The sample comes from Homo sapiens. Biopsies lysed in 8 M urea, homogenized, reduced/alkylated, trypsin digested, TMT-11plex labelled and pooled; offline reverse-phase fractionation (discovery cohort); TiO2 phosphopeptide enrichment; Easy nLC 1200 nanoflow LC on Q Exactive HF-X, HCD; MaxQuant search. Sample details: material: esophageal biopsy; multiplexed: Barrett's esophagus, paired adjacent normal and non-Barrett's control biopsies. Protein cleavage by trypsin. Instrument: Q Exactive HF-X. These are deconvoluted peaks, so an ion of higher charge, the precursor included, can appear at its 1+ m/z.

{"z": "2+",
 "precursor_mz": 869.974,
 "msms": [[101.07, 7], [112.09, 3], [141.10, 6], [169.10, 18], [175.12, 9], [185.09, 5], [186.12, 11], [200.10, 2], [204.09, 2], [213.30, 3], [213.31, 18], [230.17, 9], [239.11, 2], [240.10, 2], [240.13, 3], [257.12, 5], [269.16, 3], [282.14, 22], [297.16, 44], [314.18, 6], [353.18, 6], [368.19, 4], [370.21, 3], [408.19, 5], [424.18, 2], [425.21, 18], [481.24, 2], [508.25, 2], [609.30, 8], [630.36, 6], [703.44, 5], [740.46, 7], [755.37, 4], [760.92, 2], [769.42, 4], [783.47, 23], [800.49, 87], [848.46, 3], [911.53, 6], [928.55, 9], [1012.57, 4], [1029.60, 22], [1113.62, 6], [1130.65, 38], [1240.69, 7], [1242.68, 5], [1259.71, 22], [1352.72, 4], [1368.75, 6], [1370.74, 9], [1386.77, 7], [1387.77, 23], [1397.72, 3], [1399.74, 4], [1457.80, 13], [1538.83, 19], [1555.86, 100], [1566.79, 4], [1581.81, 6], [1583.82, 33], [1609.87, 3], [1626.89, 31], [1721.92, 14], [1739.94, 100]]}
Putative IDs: {"[Acetyl]-AAPAQQTTQPGGGK[TMT6plex]R": "99%"}
Theoretical neutral mass: 1737.9325 Da | Intensity explained: 43% | Source protein: THUMP domain-containing protein 1 (THUMPD1, Q9NXG2) | Location: 2-16 | Species: Homo sapiens
Explained peaks:
* 101.07 = Imm-Q
* 112.09 = Imm-R-17
* 175.12 = y1
* 185.09 = b2
* 230.17 = cleaved tag
* 240.13 = APA internal
* 282.14 = b3
* 297.16 = PAQ internal
* 353.18 = b4
* 368.19 = APAQ internal
* 425.21 = PAQQ internal
* 481.24 = b5
* 609.30 = b6
* 703.44 = y5
* 769.42 = y13-17^2
* 783.47 = y6-17
* 800.49 = y6
* 911.53 = y7-17
* 928.55 = y7
* 1012.57 = y8-17
* 1029.60 = y8
* 1113.62 = y9-17
* 1130.65 = y9
* 1240.69 = y10-18
* 1368.75 = y11-18
* 1386.77 = y11
* 1457.80 = y12